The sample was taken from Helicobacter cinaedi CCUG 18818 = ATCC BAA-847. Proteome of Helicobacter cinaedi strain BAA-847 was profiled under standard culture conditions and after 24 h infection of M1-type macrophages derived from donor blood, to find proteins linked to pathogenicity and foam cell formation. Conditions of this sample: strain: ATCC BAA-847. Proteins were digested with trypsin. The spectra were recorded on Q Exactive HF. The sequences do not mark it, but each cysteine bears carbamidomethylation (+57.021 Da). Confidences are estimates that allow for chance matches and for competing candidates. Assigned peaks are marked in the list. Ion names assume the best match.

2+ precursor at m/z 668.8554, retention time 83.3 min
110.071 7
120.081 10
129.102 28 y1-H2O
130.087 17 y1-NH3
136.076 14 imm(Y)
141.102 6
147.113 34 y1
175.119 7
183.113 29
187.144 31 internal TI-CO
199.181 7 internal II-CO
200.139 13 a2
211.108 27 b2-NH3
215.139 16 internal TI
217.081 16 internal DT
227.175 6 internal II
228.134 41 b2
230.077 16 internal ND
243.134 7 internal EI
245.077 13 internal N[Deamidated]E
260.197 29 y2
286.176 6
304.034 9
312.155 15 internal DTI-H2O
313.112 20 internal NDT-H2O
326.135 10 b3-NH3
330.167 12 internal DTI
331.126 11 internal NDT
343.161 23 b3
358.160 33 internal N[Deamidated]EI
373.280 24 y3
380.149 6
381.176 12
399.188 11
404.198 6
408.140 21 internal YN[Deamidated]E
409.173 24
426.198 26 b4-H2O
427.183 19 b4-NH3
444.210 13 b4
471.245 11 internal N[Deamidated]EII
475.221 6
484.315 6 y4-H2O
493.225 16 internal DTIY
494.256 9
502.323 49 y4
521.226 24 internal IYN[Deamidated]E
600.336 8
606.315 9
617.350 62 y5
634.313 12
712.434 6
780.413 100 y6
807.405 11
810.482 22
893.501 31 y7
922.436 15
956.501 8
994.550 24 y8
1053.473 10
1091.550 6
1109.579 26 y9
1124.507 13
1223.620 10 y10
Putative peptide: LNDTIYN[Deamidated]EIIK
Chance of being right: 0.99
Next best: none in contention
Mods: deamidation on N7
Formula: C60H97N13O21
Calculated monoisotopic mass: 1335.6922 Da
Precursor error: +3.0 ppm
Bond coverage: 10 of 10
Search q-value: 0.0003
Protein match: Zinc ribbon domain protein (HCBAA847_0271, A0AAI8ML17)
Precursor neutral mass: 1335.696 Da